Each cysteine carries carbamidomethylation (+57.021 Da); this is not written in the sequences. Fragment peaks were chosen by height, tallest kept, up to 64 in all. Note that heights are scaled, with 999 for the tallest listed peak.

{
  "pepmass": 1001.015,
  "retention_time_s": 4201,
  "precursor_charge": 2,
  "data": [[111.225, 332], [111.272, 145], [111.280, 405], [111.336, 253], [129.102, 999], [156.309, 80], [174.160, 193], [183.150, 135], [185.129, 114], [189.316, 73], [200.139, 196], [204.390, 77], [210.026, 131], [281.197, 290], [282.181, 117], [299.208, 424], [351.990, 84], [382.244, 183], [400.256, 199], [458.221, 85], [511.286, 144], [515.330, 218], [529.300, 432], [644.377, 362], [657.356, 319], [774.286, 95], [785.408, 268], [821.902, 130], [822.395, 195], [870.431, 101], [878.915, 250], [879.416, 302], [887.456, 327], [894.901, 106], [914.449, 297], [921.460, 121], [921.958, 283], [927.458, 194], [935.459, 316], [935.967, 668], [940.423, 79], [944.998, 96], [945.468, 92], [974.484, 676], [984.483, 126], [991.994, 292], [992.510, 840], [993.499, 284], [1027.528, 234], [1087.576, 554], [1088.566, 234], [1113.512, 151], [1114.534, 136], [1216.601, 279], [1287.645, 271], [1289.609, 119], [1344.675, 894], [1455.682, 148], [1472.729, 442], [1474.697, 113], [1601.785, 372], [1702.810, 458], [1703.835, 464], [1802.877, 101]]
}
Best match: KAVTEQGAELSNEERNLL
Reliability: 0.99
Alternatives: nothing close
Mods: none
Intensity explained: 65%
Bond coverage: 15 of 17
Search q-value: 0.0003
Species: Homo sapiens
Measured neutral mass: 2000.015 Da
Peptide ends: one end was not made by the enzyme
Residues whose order the peaks leave open: K1-A2, N12-E13
Fragment assignments: 1344.675 = y12 | 992.510 = p-NH3++ | 974.484 = y8 | 935.967 = b17++ isotope | 1087.576 = y9 | 1702.810 = y15 | 1472.729 = y13 | 529.300 = b5 | 299.208 = b3 | 1601.785 = y14 | 644.377 = y5 | 887.456 = y7 | 657.356 = b6 | 935.459 = b17++ | 879.416 = b16++ isotope | 914.449 = b9 | 991.994 = p-H2O++ | 281.197 = b3-H2O | 1216.601 = y10 | 1287.645 = y11 | 785.408 = b8 | 878.915 = b16++ | 1027.528 = b10 | 515.330 = y4 | 400.256 = b4 | 200.139 = b2 | 382.244 = b4-H2O | 1455.682 = y13-NH3 | 511.286 = b5-H2O | 821.902 = b15++ | 282.181 = b3-NH3 | 870.431 = y7-NH3 | 458.221 = int(VTEQ)

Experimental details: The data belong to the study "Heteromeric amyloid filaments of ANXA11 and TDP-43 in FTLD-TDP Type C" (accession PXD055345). The sample originates from Homo sapiens. Sample conditions: material: prefrontal cortex, sarkosyl-insoluble filament extract; clinical group: FTLD-TDP type C; extract: sarkosyl-insoluble, chymotrypsin digest; fraction: 1. The protease used was chymotrypsin. Precursors were fragmented using HCD; instrument: Q Exactive Plus.